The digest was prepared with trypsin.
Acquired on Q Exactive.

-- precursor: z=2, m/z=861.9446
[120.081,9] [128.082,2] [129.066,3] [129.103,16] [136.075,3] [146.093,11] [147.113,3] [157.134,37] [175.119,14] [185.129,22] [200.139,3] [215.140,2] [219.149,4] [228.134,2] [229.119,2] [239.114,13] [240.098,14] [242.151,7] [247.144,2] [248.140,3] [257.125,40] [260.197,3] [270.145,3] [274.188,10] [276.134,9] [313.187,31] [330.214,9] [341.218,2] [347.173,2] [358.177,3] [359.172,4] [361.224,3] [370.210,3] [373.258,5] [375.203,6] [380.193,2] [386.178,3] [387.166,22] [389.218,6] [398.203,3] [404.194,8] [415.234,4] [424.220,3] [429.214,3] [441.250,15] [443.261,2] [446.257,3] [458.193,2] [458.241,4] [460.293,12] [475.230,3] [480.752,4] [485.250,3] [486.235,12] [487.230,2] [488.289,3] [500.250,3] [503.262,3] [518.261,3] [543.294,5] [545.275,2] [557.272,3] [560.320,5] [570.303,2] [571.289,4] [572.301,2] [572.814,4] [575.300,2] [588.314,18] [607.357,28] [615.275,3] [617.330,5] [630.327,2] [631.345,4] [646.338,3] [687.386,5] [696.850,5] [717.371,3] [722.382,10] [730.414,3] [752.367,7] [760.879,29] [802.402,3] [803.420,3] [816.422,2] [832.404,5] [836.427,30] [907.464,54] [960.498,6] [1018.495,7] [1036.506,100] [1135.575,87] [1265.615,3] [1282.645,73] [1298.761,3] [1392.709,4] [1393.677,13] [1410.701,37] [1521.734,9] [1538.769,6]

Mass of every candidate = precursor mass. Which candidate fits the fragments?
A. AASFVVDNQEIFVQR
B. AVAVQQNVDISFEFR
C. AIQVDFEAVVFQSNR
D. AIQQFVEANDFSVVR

Final answer: D, AIQQFVEANDFSVVR. For the b and y ions, the match counts are 2 for A, 3 for B, 6 for C and 19 for D.

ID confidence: confident, 99%
Labelled peaks: 120.081 = immonium F; 157.134 = a2; 175.119 = y1; 185.129 = b2; 219.149 = int FV-CO; 229.119 = int VE; 242.151 = int IQ; 247.144 = int FV; 248.140 = int QF-CO; 257.125 = int QQ; 274.188 = y2; 276.134 = int QF; 313.187 = b3; 370.210 = int IQQ; 373.258 = y3; 375.203 = int QFV; 404.194 = int QQF; 424.220 = b4-NH3; 441.250 = b4; 443.261 = y4-NH3; 460.293 = y4; 503.262 = int QQFV; 560.320 = a5; 570.303 = b5-H2O; 571.289 = b5-NH3; 572.301 = b5-NH3 isotope; 588.314 = b5; 607.357 = y5; 687.386 = b6; 696.850 = y12-H2O^2+; 722.382 = y6; 760.879 = y13-H2O^2+; 816.422 = b7; 836.427 = y7; 907.464 = y8; 1018.495 = y9-H2O; 1036.506 = y9; 1135.575 = y10; 1265.615 = y11-NH3; 1282.645 = y11; 1393.677 = y12-NH3; 1410.701 = y12; 1521.734 = y13-NH3; 1538.769 = y13